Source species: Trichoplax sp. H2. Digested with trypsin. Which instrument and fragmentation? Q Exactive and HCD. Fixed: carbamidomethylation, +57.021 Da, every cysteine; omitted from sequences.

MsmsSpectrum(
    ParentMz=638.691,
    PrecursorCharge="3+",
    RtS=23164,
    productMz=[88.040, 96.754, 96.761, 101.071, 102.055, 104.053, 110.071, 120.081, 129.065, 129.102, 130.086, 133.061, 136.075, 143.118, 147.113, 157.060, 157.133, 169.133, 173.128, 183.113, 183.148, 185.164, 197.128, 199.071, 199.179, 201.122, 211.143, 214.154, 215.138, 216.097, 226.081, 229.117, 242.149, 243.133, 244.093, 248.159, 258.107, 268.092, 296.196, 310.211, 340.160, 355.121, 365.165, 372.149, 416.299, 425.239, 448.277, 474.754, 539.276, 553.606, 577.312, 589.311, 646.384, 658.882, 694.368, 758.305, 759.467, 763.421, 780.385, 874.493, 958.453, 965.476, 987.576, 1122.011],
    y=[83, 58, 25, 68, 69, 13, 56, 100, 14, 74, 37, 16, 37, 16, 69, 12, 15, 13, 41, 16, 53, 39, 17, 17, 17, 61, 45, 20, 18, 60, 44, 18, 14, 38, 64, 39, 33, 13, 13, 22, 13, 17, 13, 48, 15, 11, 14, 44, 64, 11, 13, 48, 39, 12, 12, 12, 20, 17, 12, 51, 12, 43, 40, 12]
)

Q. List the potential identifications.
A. NEQLLSLELDITELRK [very high, 99%]

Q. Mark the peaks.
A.
ion	m/z
y1	147.113
y3	416.299
y5	646.384
y6	759.467
y7	874.493
y8	987.576
y11^2	658.882
b2	244.093
b3	372.149
y1-H2O	129.102
y1-NH3	130.086
b2-H2O	226.081
b3-NH3	355.121
a2	216.097
Imm-D	88.040
Imm-Q	101.071
Imm-E	102.055

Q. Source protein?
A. Dolichyl-diphosphooligosaccharide--protein glycosyltransferase subunit 2 (TRIADDRAFT_64329, B3SAA0, Trichoplax adhaerens), residues 456 to 471.

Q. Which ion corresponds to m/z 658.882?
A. At m/z 658.882: y11^2, corresponding to the last 11 residues (SLELDITELRK), charge 2+.

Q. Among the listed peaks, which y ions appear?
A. y1, y3, y5, y6, y7, y8 and y11.

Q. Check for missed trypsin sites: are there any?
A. Missed sites: 1, after R15.